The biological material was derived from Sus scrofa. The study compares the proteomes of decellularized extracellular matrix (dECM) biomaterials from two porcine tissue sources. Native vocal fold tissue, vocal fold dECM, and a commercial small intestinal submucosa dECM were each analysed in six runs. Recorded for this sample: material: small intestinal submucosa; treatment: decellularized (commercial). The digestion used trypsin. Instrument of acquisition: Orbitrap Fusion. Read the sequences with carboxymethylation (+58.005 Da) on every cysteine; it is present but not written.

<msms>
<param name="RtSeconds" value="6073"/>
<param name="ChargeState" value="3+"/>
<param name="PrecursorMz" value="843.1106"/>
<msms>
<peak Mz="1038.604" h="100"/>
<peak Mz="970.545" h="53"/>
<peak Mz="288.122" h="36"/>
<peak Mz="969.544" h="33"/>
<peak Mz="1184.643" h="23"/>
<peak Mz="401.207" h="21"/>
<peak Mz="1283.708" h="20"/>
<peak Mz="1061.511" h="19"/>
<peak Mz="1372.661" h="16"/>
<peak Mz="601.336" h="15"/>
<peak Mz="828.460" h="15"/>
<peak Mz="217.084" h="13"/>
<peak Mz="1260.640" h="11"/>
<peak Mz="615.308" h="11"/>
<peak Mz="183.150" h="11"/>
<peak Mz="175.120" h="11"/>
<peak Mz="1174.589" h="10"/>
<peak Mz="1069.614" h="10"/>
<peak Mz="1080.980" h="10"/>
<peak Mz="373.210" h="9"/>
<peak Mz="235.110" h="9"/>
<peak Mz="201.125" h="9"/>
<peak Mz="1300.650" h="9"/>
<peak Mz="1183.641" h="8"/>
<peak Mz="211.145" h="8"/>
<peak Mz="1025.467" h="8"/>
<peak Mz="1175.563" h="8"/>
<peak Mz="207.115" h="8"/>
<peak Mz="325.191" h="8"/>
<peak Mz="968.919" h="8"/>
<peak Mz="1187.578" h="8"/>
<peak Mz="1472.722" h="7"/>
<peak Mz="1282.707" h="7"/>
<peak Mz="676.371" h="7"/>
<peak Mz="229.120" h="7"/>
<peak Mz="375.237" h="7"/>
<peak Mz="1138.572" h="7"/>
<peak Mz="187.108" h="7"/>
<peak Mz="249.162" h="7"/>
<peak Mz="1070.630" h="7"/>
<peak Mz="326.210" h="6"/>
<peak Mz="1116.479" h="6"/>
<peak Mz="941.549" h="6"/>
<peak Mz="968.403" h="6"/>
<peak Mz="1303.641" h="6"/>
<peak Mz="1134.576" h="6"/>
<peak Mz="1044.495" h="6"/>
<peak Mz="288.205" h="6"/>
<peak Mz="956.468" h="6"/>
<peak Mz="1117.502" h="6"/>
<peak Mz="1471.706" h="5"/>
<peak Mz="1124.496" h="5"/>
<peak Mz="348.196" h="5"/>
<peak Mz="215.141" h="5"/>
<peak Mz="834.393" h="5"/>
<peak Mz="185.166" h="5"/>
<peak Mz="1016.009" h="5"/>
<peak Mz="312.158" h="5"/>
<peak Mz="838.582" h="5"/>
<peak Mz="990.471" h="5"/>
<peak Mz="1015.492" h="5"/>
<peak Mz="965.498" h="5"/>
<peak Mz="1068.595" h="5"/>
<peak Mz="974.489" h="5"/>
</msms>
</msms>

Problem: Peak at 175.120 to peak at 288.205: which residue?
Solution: A difference of 113.085 is observed; it matches leucine or isoleucine (L/I), residue mass 113.084.

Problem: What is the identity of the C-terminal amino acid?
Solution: Arginine (R)

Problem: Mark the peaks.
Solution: 1038.604: y9, 401.207: internal ALES, 1061.511: b9, 1372.661: b12-H2O, 601.336: y5, 828.460: y7, 175.120: y1, 1174.589: b10, 235.110: b2, 207.115: a2, 325.191: internal PLN, 1472.722: b13-NH3, 375.237: y3, 941.549: y8, 1303.641: b11, 1044.495: b9-NH3, 288.205: y2, 348.196: b3, 990.471: b8

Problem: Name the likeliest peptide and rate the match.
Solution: SFLYLDHNALESVPLNLPESLR
Confidence: 99%
Other contenders: none

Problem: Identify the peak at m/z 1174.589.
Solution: The identity of the m/z 1174.589 peak is b10: the first 10 residues (SFLYLDHNAL), charge 1+.

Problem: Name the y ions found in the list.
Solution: y1, y2, y3, y5, y7, y8 and y9.

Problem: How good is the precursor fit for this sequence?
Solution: Calculated m/z 843.1112 implies an error of -0.7 ppm.